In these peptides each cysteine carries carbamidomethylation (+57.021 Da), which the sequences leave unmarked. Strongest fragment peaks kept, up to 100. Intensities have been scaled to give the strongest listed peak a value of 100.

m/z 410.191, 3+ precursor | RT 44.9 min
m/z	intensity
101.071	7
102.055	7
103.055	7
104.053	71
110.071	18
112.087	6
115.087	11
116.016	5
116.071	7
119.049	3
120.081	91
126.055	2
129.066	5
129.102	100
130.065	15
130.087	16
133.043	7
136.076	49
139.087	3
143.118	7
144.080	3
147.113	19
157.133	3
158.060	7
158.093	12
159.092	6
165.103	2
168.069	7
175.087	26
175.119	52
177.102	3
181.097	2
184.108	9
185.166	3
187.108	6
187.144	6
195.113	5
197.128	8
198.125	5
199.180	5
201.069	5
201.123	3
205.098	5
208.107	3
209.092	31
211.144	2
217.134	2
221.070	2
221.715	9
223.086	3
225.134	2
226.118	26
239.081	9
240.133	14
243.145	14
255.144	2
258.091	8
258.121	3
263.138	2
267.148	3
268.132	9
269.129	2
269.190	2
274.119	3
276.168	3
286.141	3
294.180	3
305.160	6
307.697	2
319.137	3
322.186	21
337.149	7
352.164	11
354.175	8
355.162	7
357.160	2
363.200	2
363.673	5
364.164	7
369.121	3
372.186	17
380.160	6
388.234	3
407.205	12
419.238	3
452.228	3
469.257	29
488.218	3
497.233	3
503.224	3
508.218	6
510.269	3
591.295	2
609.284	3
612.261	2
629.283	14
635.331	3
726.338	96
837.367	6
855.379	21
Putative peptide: MNKEPCFFR (0.99)
PTMs: only the fixed ones
Elemental formula: C54H81N15O14S2
Calculated monoisotopic mass: 1227.5529 Da
Matched intensity: 43%
Bonds covered: 6 of 8
Protein match: UDP-GlcNAc:betaGal beta-1,3-N-acetylglucosaminyltransferase 7 (B3GNT7, Q8NFL0)
Position in protein: 360-368
Observed mass: 1227.551 Da
Order taken from the database: M1-K3
Identified fragments:
175.119: y1
322.186: y2
469.257: y3
629.283: y4
726.338: y5
363.673: y5^2
855.379: y6
503.224: b4
158.093: y1-NH3
305.160: y2-NH3
452.228: y3-NH3
612.261: y4-NH3
355.162: y5-NH3^2
837.367: y6-H2O
357.160: b3-NH3
354.175: int(NKE-H2O)
372.186: int(NKE)
102.055: imm(E)
104.053: imm(M)
112.087: imm(R-NH3)
120.081: imm(F)
133.043: imm(C(cam))

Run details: The origin of the sample is Homo sapiens. The sample: material: colon tissue; method: LC-MS/MS, Q Exactive HF. The sample was digested using trypsin. Frag. method: HCD.